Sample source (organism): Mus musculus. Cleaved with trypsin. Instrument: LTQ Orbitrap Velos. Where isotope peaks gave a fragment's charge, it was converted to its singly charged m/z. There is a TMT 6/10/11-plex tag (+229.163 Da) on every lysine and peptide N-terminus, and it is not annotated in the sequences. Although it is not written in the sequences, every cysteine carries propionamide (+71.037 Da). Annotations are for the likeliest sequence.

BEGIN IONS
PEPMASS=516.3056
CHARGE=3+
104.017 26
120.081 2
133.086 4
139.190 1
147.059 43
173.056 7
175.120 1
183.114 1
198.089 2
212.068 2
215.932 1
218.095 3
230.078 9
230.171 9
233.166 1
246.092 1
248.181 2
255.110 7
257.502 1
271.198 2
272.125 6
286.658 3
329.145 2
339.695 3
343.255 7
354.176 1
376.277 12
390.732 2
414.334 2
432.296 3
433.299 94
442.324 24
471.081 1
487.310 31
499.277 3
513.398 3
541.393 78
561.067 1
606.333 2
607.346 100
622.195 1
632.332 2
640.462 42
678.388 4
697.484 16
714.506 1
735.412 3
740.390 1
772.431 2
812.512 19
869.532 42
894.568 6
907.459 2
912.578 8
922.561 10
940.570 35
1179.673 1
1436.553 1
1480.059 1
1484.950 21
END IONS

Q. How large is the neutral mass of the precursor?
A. The calculation (m/z − 1.00728) × 3 returns 1545.895 Da.

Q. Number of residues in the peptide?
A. Length: 11 residues.

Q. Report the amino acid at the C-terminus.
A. K = lysine.

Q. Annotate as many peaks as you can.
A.
376.277 y1 +K
433.299 y2 +G
607.346 y3 +C
678.388 y4 +A
339.695 y4++
907.459 y7 +GDG
343.255 b1 +L
442.324 b2 +V
541.393 b3 +V
640.462 b4 +V
697.484 b5 +G
812.512 b6 +D
869.532 b7 +G
940.570 b8 +A
922.561 b8-H2O
513.398 a3
912.578 a8
173.056 internal GD
218.095 internal AC-CO
230.078 internal GDG
246.092 internal AC
272.125 internal VGD
329.145 internal VGDG
230.171 tag ion

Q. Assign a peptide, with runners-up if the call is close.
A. LVVVGDGACGK - 99%

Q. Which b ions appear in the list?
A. b1, b2, b3, b4, b5, b6, b7 and b8.

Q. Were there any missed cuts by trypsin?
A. No, none.